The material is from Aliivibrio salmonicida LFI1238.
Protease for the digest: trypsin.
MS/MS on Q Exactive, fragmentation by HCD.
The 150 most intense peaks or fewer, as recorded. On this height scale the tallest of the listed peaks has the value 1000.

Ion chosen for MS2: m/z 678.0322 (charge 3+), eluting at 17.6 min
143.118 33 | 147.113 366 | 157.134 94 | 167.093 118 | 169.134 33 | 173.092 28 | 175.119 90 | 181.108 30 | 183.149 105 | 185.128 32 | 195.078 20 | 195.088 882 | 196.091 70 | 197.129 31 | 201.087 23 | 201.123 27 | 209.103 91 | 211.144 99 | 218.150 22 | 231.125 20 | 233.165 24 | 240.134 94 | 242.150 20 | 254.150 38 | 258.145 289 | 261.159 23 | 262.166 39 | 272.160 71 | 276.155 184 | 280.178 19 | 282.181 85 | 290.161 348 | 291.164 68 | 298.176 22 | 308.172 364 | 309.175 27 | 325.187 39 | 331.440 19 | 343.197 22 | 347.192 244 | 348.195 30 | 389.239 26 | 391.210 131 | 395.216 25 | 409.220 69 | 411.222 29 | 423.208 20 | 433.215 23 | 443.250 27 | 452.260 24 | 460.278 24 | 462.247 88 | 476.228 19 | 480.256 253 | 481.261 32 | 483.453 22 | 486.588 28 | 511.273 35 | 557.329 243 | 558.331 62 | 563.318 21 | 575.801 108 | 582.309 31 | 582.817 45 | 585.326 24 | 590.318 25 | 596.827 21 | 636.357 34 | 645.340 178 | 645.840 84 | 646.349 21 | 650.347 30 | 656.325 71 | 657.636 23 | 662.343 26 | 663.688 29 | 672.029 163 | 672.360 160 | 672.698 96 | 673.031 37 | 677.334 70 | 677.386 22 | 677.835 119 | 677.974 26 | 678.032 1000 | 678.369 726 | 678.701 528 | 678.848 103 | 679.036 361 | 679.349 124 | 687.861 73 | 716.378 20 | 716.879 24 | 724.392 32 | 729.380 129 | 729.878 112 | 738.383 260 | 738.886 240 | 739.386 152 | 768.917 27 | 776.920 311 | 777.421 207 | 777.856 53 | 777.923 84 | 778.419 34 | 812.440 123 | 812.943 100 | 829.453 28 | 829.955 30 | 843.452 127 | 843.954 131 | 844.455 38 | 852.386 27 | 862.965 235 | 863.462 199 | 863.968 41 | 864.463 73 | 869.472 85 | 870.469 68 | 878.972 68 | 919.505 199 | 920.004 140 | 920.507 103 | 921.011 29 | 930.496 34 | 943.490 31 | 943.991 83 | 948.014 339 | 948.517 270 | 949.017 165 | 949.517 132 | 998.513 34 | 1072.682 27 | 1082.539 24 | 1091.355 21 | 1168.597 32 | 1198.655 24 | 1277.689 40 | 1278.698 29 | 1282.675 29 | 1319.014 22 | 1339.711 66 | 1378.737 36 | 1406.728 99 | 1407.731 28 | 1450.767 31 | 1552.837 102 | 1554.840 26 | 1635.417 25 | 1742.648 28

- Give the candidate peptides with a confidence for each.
  HGITAPVTTREPGGTPLAEK
How sure: very high, 99%

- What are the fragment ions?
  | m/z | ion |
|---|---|
| 147.11 | y1 |
| 157.13 | LA-28 internal |
| 167.09 | a2 |
| 169.13 | PV-28 internal |
| 173.09 | TA internal |
| 183.15 | PL-28 internal |
| 185.13 | LA internal |
| 195.09 | b2 |
| 196.09 | b2+i |
| 197.13 | PV internal |
| 201.09 | AE internal |
| 201.12 | VT internal |
| 211.14 | PL internal |
| 254.15 | GIT-18 internal |
| 258.15 | y2-18 |
| 272.16 | GIT internal |
| 276.16 | y2 |
| 280.18 | a3 |
| 282.18 | PLA internal |
| 290.16 | b3-18 |
| 291.16 | b3-18+i |
| 298.18 | PVT internal |
| 308.17 | b3 |
| 309.18 | b3+i |
| 343.20 | GITA internal |
| 347.19 | y3 |
| 348.20 | y3+i |
| 391.21 | b4-18 |
| 409.22 | b4 |
| 411.22 | PLAE internal |
| 443.25 | y4-17 |
| 452.26 | a5 |
| 460.28 | y4 |
| 462.25 | b5-18 |
| 480.26 | b5 |
| 481.26 | b5+i |
| 557.33 | y5 |
| 558.33 | y5+i |
| 582.31 | b11^2 |
| 650.35 | b13-18^2 |
| 672.03 | precursor-18^3 |
| 672.36 | precursor-18^3+i |
| 672.70 | precursor-18^3+2i |
| 673.03 | precursor-18^3+3i |
| 678.03 | precursor^3 |
| 678.37 | precursor^3+i |
| 678.70 | precursor^3+2i |
| 679.04 | precursor^3+3i |
| 687.86 | b14^2 |
| 729.38 | b15-18^2 |
| 729.88 | b15-18^2+i |
| 738.38 | b15^2 |
| 738.89 | b15^2+i |
| 739.39 | b15^2+2i |
| 776.92 | y15^2 |
| 777.42 | y15^2+i |
| 777.92 | y15^2+2i |
| 778.42 | y15^2+3i |
| 812.44 | y16^2 |
| 812.94 | y16^2+i |
| 843.45 | b17^2 |
| 843.95 | b17^2+i |
| 844.46 | b17^2+2i |
| 862.97 | y17^2 |
| 863.46 | y17^2+i |
| 863.97 | y17^2+2i |
| 864.46 | y17^2+3i |
| 869.47 | y9 |
| 870.47 | y9+i |
| 878.97 | b18^2 |
| 919.51 | y18^2 |
| 920.00 | y18^2+i |
| 920.51 | y18^2+2i |
| 921.01 | y18^2+3i |
| 943.49 | b19^2 |
| 948.01 | y19^2 |
| 948.52 | y19^2+i |
| 949.02 | y19^2+2i |
| 949.52 | y19^2+3i |
| 998.51 | y10 |
| 1552.84 | y15 |

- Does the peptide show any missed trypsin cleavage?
  Cleavage did not occur after R10; the total is 1.

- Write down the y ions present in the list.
  y1, y2, y3, y4, y5, y9, y10, y15, y16, y17, y18 and y19.

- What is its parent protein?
  Thymidylate kinase (tmk, B6EJ04), residues 29 to 48.